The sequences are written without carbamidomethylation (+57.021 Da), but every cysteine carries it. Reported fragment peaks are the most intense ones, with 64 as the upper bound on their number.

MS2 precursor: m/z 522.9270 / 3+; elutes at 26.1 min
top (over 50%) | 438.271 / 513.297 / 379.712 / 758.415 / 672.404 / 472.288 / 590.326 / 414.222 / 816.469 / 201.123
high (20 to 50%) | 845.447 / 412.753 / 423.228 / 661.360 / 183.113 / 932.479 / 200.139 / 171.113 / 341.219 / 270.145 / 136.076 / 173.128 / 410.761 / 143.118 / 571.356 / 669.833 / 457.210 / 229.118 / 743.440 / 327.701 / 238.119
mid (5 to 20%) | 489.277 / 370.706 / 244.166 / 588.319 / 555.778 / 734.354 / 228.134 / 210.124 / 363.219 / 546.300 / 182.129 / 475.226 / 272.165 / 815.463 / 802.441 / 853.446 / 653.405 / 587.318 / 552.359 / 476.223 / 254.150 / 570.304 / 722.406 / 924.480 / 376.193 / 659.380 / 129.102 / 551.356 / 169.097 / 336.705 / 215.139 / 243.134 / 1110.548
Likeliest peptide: VEEVDAAMNARPHK
Probability correct: 0.80
Precursor neutral mass: 1565.759 Da
Peak annotations:
y1-H2O 129.102
a2 201.123
b2 229.118
y10(2+) 555.778
y12(2+) 669.833
y6 722.406
y13(2+) 734.354
y7 853.446
y8 924.480
y10 1110.548

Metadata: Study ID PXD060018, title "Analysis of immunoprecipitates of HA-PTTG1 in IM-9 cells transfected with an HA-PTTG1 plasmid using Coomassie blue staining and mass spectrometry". Species: Homo sapiens. Experimental condition: strain: IM-9; material: cells; genotype: overexpression of HA-PTTG1; treatment: anti-HA immunoprecipitation (bait HA-PTTG1); extract: anti-HA agarose immunoprecipitate, SDS-PAGE gel bands. Protease: trypsin. The peptide ions were fragmented by HCD; the mass spectrometer was LTQ Orbitrap.